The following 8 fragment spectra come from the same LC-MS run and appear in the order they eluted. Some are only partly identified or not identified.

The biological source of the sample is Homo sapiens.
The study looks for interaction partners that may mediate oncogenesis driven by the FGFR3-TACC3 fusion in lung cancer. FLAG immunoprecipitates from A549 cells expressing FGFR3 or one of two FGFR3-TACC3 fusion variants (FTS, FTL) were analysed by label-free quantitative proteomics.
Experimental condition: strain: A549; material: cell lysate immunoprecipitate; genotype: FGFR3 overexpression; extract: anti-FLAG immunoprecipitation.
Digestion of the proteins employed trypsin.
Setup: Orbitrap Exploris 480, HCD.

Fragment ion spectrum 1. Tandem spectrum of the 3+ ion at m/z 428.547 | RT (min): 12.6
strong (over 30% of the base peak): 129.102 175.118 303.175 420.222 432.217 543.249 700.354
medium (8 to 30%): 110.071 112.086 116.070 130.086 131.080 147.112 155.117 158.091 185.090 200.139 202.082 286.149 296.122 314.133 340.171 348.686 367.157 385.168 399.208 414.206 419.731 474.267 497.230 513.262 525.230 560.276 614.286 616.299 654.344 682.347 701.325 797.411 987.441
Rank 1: KAPSEAS[Dehydrated]AQEQR
Certainty: 75%
Could also be: KAPS[Dehydrated]EASAQEQR (confidence 5%); something else (confidence 20%)
Too few site-determining ions to place the modification firmly.
Protein's organism: Homo sapiens | Observed mass: 1282.619 Da
Marked peaks (best match):
- 112.086: imm(R-NH3)
- 158.091: y1-NH3
- 175.118: y1
- 200.139: b2
- 286.149: y2-NH3
- 296.122: int. PSE-H2O
- 303.175: y2
- 314.133: int. PSE
- 385.168: int. APSE
- 414.206: y3-H2O
- 432.217: y3
- 513.262: b5
- 525.230: int. PSEAS[Dehydrated]A
- 543.249: y4-NH3
- 560.276: y4
- 614.286: y5-NH3
- 987.441: y9

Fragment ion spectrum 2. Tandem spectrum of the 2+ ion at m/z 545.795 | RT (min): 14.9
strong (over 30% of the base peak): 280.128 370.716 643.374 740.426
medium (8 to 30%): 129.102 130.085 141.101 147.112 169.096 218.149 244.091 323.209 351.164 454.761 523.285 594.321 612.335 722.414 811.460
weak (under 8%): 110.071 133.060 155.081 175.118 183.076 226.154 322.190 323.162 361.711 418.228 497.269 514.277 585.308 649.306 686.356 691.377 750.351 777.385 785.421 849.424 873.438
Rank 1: [Glu->pyro-Glu]-EAPAPPKAEAK
Certainty: 75%
Could also be: something else (confidence 25%)
Observed mass: 1089.575 Da
Marked peaks:
- 129.102: y1-H2O
- 130.085: y1-NH3
- 141.101: int. AP-CO
- 147.112: y1
- 155.081: a2
- 169.096: int. AP
- 183.076: b2
- 218.149: y2
- 226.154: int. PK
- 280.128: b3
- 322.190: y6(2+)
- 351.164: b4
- 361.711: y7-H2O(2+)
- 370.716: y7(2+)
- 418.228: y4
- 454.761: y9(2+)
- 497.269: int. PKAEA
- 523.285: int. PPKAE
- 594.321: int. PPKAEA
- 643.374: y6
- 722.414: y7-H2O
- 740.426: y7
- 811.460: y8
- 873.438: b9

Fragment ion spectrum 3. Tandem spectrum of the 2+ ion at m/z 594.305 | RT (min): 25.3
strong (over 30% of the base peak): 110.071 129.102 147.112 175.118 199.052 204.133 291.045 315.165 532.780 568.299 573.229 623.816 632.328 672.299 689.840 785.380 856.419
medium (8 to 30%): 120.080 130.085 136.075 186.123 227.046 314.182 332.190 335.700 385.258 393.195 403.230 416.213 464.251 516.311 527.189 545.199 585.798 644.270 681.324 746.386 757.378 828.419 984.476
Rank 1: M[Oxidation]QDT[Dehydrated]VVLAQGK
Certainty: 50%
Could also be: M[Oxidation]QD[Dehydrated]TVVLAQGK (confidence 40%); something else (confidence 10%)
Too few site-determining ions to place the modification firmly.
Protein's organism: Homo sapiens | Observed mass: 1186.595 Da
Marked peaks (best match):
- 129.102: y1-H2O
- 130.085: y1-NH3
- 147.112: y1
- 186.123: y2-H2O
- 204.133: y2
- 314.182: y3-H2O
- 315.165: y3-NH3
- 332.190: y3
- 403.230: y4
- 516.311: y5
- 573.229: b5
- 672.299: b6
- 785.380: b7
- 828.419: a8
- 856.419: b8
- 984.476: b9

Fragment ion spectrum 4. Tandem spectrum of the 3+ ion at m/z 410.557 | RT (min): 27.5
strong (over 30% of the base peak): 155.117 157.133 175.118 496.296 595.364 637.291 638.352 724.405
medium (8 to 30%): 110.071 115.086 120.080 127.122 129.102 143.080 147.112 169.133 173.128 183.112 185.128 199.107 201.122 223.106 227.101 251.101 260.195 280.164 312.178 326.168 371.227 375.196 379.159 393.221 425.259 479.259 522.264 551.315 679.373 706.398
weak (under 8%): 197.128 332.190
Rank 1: TPVE[Dehydrated]PEVAIHR
Certainty: 65%
Could also be: TPVEPE[Dehydrated]VAIHR (confidence 10%); T[Dehydrated]PVEPEVAIHR (confidence 10%); something else (confidence 15%)
Too few site-determining ions to place the modification firmly.
Protein's organism: Homo sapiens | Observed mass: 1228.649 Da
Marked peaks (best match):
- 110.071: imm(H)
- 175.118: y1
- 199.107: b2
- 280.164: b3-H2O
- 312.178: y2
- 326.168: int. PEV
- 425.259: y3
- 496.296: y4
- 595.364: y5
- 706.398: y6-H2O
- 724.405: y6

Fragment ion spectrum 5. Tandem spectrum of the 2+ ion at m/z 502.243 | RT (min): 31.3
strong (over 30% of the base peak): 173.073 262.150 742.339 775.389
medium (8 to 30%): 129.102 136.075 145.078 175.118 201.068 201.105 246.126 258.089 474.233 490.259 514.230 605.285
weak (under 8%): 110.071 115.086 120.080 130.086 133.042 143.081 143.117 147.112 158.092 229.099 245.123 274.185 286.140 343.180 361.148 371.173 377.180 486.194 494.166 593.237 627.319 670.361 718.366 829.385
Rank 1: none found
Observed mass: 1002.471 Da

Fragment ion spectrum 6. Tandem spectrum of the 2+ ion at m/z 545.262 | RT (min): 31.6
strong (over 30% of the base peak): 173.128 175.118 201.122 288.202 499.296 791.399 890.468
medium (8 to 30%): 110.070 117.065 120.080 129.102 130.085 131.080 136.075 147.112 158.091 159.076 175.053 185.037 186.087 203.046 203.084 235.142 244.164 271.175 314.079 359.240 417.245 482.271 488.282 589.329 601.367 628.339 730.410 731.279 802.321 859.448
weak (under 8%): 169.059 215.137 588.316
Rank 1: M[Oxidation]T[Dehydrated]EELEALR
Certainty: 90%
Modified residues: oxidation on M1 and dehydration on T2 | Matched intensity: 33% | Bond coverage: 7 of 8 | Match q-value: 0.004 | Observed mass: 1088.509 Da
Marked peaks:
- 158.091: y1-NH3
- 175.118: y1
- 203.084: a2
- 271.175: y2-NH3
- 288.202: y2
- 359.240: y3
- 488.282: y4
- 601.367: y5
- 730.410: y6
- 731.279: b6
- 802.321: b7
- 859.448: y7

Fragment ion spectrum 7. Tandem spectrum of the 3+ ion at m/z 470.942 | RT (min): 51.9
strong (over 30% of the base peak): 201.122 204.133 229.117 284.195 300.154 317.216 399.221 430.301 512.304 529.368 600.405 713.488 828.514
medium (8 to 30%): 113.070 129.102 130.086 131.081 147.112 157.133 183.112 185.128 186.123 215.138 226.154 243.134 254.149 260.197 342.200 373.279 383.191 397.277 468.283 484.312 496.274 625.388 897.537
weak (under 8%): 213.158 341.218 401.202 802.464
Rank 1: GT[Dehydrated]IEILSDVQLIK
Certainty: 45%
Could also be: GTIE[Dehydrated]ILSDVQLIK (confidence 30%); something else (confidence 25%)
Too few site-determining ions to place the modification firmly.
Observed mass: 1409.804 Da
Marked peaks (best match):
- 113.070: a2
- 129.102: y1-H2O
- 130.086: y1-NH3
- 147.112: y1
- 226.154: a3
- 254.149: b3
- 260.197: y2
- 341.218: int. VQL
- 373.279: y3
- 383.191: b4
- 484.312: y4-NH3
- 496.274: b5
- 600.405: y5
- 802.464: y7
- 897.537: y8-H2O

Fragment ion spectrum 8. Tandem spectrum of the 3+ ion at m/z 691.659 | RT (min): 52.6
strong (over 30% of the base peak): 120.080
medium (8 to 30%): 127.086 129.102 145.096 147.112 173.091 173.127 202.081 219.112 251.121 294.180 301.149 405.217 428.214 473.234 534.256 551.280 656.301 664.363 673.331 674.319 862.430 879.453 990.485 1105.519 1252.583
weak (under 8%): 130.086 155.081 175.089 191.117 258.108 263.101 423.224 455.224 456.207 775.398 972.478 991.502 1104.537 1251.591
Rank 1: ATSNVFAMFD[Dehydrated]QSQIQEFK
Certainty: 85%
Could also be: something else (confidence 15%)
Modified residues: dehydration on D10 | Matched intensity: 77% | Bond coverage: 10 of 17 | Observed mass: 2071.955 Da
Marked peaks:
- 120.080: imm(F)
- 129.102: y1-H2O
- 130.086: y1-NH3
- 145.096: a2
- 147.112: y1
- 155.081: b2-H2O
- 173.091: b2
- 191.117: int. FA-CO
- 202.081: int. SN
- 219.112: int. FA
- 258.108: int. QE
- 294.180: y2
- 301.149: int. SNV
- 423.224: y3
- 455.224: b5-H2O
- 456.207: b5-NH3
- 473.234: b5
- 534.256: y4-NH3
- 551.280: y4
- 664.363: y5
- 673.331: b7-H2O
- 775.398: y6-NH3
- 862.430: y7-NH3
- 879.453: y7
- 990.485: y8-NH3
- 1104.537: y9
- 1251.591: y10